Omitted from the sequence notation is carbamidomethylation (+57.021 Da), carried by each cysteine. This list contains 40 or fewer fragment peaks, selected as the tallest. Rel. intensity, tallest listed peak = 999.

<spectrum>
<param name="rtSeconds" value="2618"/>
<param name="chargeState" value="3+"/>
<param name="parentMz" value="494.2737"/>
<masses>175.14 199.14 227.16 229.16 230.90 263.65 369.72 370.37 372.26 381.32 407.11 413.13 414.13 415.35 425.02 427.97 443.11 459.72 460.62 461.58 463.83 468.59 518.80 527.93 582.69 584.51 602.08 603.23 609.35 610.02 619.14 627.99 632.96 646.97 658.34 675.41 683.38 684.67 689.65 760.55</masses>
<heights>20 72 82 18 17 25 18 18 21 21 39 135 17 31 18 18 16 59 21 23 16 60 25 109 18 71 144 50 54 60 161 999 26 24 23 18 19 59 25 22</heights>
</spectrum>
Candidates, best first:
1. LLSLTQSPDLHTR (prob. 98%)
Calculated mass: 1479.8045 Da
Precursor mass error: -3.6 ppm
Share of listed intensity explained: 63%
Bond coverage: 5 of 12
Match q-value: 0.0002
Neutral mass: 1479.799 Da
Order not fixed by the main ion series: T5-S7, P8-D9, L10-R13
Annotation: 199.14 a(2), 227.16 b(2), 263.65 y(4) 2+, 372.26 b(7) 2+, 413.13 y(3) or y(7) 2+, 527.93 y(9) 2+, 584.51 y(10) 2+, 619.14 y(11)-H2O 2+ or y(11)-NH3 2+, 627.99 y(11) 2+

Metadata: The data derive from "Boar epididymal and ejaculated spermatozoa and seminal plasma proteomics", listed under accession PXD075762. Material from Sus scrofa domesticus was analysed. Experimental condition: strain: Pietrain; material: ejaculated spermatozoa; health: mature fertile; fraction: gel band 3; extract: SDS extraction, SDS-PAGE in-gel tryptic digest. Enzymatic digestion was performed using trypsin. Spectra were acquired by CID fragmentation; the instrument was LTQ Orbitrap Velos. Fragment tolerance: 0.5 m/z.